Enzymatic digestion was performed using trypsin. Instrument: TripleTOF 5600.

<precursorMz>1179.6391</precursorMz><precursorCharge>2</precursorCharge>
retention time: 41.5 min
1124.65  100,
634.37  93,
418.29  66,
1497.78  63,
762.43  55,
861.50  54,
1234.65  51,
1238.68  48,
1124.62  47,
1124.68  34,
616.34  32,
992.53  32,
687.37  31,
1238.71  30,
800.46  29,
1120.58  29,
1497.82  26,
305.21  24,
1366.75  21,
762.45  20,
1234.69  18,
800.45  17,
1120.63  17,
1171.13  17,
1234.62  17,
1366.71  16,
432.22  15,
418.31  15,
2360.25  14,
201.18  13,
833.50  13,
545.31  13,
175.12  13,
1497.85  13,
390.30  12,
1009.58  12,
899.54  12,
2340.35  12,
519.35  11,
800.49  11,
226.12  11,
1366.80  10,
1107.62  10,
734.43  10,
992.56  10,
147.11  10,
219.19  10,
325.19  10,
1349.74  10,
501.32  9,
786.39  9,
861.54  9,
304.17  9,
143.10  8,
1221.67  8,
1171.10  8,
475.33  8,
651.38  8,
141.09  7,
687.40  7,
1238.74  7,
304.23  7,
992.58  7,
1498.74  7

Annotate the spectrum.
y1 (175.12); y2 (304.17); y3 (432.22); y4 (545.31); y5 (616.34); y6 (687.37); y7 (800.46); y8 (899.54); y10 (1124.65); y11 (1238.68); y12 (1366.75); y13 (1497.78); b1 (418.29); b2 (519.35); b3 (634.37); b4 (762.43); b5 (861.50); b6 (992.53); b7 (1120.58); b8 (1234.65); y9-H2O (1009.58); y10-NH3 (1107.62); y11-NH3 (1221.67); y12-NH3 (1349.74); a1 (390.30); a4 (734.43); a5 (833.50); p-NH3++ (1171.13); int(PQ) (226.12); intact tag (305.21)

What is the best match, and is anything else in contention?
{"(+304.21)-LTDQVMQNPQVLAALQER": "99%"}

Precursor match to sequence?
m/z calculated: 1179.6413. Resulting error: -1.8 ppm.

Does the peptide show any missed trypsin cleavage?
No, none.

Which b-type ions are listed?
b1, b2, b3, b4, b5, b6, b7 and b8.

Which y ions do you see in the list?
y1, y2, y3, y4, y5, y6, y7, y8, y10, y11, y12 and y13.